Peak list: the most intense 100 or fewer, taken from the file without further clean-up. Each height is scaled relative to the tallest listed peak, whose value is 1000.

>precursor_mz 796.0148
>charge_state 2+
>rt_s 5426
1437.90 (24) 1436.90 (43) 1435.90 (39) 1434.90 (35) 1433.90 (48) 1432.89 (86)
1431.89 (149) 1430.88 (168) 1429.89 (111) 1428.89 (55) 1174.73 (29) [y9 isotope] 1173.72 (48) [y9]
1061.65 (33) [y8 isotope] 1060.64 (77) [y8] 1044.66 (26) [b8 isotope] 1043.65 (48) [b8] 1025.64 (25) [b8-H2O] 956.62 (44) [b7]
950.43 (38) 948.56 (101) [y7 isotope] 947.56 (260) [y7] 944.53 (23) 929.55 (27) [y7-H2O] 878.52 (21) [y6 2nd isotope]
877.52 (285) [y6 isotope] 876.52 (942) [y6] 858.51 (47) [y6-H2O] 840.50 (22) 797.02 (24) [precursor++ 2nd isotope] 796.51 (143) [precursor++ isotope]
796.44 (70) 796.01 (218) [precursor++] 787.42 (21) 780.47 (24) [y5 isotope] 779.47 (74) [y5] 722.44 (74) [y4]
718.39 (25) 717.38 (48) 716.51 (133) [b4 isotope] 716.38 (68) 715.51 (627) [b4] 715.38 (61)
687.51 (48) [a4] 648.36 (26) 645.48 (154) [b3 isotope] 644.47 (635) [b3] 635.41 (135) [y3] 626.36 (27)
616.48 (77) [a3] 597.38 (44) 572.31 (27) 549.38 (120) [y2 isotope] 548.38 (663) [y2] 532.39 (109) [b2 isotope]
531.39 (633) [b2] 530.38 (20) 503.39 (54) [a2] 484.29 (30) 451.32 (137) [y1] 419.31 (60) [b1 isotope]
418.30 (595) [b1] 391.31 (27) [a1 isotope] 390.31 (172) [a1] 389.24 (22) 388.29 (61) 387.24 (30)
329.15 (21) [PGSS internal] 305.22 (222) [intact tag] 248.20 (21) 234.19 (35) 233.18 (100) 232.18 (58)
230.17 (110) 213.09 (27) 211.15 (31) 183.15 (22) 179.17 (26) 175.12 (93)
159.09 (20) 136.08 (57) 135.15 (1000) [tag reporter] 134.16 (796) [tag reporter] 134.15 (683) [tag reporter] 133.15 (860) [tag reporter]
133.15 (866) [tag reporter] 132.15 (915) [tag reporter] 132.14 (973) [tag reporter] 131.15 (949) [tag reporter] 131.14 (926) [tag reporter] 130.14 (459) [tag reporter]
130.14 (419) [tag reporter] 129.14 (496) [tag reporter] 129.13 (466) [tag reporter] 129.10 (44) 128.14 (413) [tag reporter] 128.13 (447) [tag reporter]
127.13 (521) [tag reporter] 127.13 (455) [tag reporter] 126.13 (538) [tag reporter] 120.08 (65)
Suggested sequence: [TMTpro]-LLLAPGSSPK[TMTpro]
How sure: 99%
Elemental formula: C61[13C]14H129N13[15N]4O19
Calculated monoisotopic mass: 1590.0002 Da
Matched intensity: 90%
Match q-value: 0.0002
Species: Mus musculus
Order not shown by the fragments: none

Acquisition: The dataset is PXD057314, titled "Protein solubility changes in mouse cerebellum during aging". Sample from Mus musculus. Tissue fractions separated on short gels, in-gel trypsin digestion, TMT 18-plex labelling, pooling, basic pH RP offline fractionation, then nano C18 RP LC-MS/MS (90 min) on Orbitrap Exploris 480 in data-dependent HCD mode. Experimental condition: run type: fraction series; material: cerebellum; fraction: 42. The protease here was trypsin. Instrument: Orbitrap Exploris 480; fragmentation: HCD.